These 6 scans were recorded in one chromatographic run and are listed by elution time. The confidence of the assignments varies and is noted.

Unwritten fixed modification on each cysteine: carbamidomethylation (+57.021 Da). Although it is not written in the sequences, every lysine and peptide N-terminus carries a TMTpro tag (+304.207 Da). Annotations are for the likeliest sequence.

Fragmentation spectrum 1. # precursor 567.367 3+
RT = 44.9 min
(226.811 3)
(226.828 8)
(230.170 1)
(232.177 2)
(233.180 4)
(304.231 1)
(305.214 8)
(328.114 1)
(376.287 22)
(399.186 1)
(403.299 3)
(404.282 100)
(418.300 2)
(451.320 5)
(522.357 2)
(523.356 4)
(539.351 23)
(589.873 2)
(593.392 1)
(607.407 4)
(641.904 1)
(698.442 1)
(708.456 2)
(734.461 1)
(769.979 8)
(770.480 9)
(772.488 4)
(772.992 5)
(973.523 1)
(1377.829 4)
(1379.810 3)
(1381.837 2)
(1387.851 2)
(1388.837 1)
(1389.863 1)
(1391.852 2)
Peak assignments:
mz,ion
451.320,y(1)
522.357,y(2)
593.392,y(3)
641.904,y(6)(2+)
418.300,b(1)
589.873,b(5)(2+)
305.214,tag ion
Proposed sequence: LKQ(deam)QAAK (40%); alternatively LKQQ(deam)AAK (35%)
Precursor neutral mass: 1699.079 Da

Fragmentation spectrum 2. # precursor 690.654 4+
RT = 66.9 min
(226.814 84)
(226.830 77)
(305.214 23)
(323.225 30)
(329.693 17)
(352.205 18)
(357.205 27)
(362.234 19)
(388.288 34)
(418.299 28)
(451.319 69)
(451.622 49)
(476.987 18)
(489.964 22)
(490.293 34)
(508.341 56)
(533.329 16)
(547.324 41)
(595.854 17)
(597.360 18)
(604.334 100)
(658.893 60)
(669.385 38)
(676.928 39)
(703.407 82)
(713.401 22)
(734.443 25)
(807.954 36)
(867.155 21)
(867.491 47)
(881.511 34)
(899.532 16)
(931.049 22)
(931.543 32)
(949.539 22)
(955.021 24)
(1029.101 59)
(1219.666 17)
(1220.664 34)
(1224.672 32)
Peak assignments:
mz,ion
451.319,y(1)
676.928,y(6)(2+)
451.622,y(6)(3+)
734.443,y(7)(2+)
489.964,y(7)(3+)
881.511,y(9)(2+)
931.049,y(10)(2+)
1029.101,y(12)(2+)
362.234,b(1)
490.293,b(2)
604.334,b(3)
703.407,b(4)
899.532,b(6)
305.214,tag ion
931.543,y(10)(2+) isotope
Proposed sequence: GQNVPVVFFN(deam)KEPSRK (99%)
Bond coverage: 9 of 15
Precursor neutral mass: 2758.587 Da

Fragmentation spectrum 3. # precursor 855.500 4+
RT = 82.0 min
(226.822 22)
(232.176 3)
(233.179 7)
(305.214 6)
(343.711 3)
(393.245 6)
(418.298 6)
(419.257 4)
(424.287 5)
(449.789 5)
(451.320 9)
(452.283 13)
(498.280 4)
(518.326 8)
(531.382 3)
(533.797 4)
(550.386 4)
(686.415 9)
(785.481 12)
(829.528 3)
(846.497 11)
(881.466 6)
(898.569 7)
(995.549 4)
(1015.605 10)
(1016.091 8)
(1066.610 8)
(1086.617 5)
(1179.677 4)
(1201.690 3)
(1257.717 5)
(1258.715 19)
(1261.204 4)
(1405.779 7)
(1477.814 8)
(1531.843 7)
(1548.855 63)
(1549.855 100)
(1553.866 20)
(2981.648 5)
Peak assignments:
mz,ion
451.320,y(1)
550.386,y(2)
1179.677,y(17)(2+)
1261.204,y(18)(2+)
419.257,b(1)
518.326,b(2)
686.415,b(4)
785.481,b(5)
898.569,b(6)
305.214,tag ion
Proposed sequence: NVPAVIYGAVTPTNVSVGEKEIVK, carrying a sodium ion in place of a proton (+21.982 Da) at an undetermined site (40%)
Precursor neutral mass: 3417.971 Da

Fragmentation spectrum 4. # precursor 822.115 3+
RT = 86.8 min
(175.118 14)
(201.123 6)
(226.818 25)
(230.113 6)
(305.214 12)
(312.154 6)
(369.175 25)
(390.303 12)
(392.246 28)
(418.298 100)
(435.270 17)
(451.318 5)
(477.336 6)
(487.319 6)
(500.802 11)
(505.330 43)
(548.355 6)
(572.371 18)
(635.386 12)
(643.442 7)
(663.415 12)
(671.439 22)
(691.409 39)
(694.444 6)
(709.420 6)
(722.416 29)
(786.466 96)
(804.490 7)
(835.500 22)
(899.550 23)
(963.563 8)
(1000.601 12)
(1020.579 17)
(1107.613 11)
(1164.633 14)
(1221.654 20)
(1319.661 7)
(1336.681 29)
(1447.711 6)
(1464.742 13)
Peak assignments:
mz,ion
175.118,y(1)
435.270,y(3)
548.355,y(4)
635.386,y(5)
722.416,y(6)
835.500,y(7)
963.563,y(8)
1020.579,y(9)
1107.613,y(10)
1164.633,y(11)
1221.654,y(12)
1336.681,y(13)
1464.742,y(14)
418.298,b(1)
572.371,b(3)
671.439,b(4)
786.466,b(5)
899.550,b(6)
1000.601,b(7)
1319.661,y(13)-17
1447.711,y(14)-17
390.303,a(1)
643.442,a(4)
201.123,internal-LS
230.113,internal-TQ
369.175,internal-PGVD
305.214,tag ion
Proposed sequence: LPGVDITQN(deam)GGSGQLSSIFIR (90%)
Bond coverage: 18 of 20
Precursor neutral mass: 2463.323 Da

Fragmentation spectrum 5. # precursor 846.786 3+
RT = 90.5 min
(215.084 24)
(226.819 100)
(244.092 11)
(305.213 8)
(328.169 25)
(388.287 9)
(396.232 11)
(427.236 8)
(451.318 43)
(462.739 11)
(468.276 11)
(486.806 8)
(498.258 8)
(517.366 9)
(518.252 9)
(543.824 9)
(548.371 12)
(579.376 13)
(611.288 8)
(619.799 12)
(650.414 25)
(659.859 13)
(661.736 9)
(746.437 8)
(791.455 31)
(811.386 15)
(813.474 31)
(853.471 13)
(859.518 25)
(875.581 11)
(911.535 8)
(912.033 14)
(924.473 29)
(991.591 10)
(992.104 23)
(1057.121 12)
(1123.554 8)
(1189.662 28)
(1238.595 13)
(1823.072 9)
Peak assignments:
mz,ion
451.318,y(1)
579.376,y(2)
650.414,y(3)
813.474,y(4)
468.276,b(1)
811.386,b(5)
924.473,b(6)
1123.554,b(8)
1238.595,b(9)
305.213,tag ion
Proposed sequence: YN(deam)GGNLAQDLFNIYAQK (80%); alternatively YNGGN(deam)LAQDLFNIYAQK (15%)
From protein: YARHG domain-containing protein (Bd2480, Q6MKC2)
Precursor neutral mass: 2537.336 Da

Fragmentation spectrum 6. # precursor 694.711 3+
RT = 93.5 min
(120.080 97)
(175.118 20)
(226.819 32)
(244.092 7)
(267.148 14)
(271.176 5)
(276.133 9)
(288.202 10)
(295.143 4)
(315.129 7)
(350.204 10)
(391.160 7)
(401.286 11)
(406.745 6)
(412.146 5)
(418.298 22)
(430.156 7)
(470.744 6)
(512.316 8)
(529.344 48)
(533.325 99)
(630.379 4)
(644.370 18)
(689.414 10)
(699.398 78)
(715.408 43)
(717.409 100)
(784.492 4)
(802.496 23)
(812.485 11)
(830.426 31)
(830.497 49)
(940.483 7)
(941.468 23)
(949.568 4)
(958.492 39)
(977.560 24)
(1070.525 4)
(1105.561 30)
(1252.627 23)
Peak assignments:
mz,ion
175.118,y(1)
288.202,y(2)
401.286,y(3)
529.344,y(4)
644.370,y(5)
715.408,y(6)
830.426,y(7)
958.492,y(8)
1105.561,y(9)
1252.627,y(10)
418.298,b(1)
533.325,b(2)
630.379,b(3)
717.409,b(4)
830.497,b(5)
977.560,b(6)
271.176,y(2)-17
512.316,y(4)-17
940.483,y(8)-18
941.468,y(8)-17
470.744,y(8)-18(2+)
699.398,b(4)-18
812.485,b(5)-18
689.414,a(4)
802.496,a(5)
949.568,a(6)
244.092,internal-QD
267.148,internal-FF-28
276.133,internal-FQ
295.143,internal-FF
315.129,internal-QDA
391.160,internal-FQD
430.156,internal-QDAD
120.080,F immonium
Proposed sequence: LDPSIFFQDADQLIR (99%)
Bond coverage: 14 of 14
From protein: Penicillin-binding protein 1A (mrcA, Q6MRC8)
Precursor neutral mass: 2081.111 Da

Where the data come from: Peptides were generated by digestion with trypsin. MS/MS acquired on Orbitrap Fusion Lumos.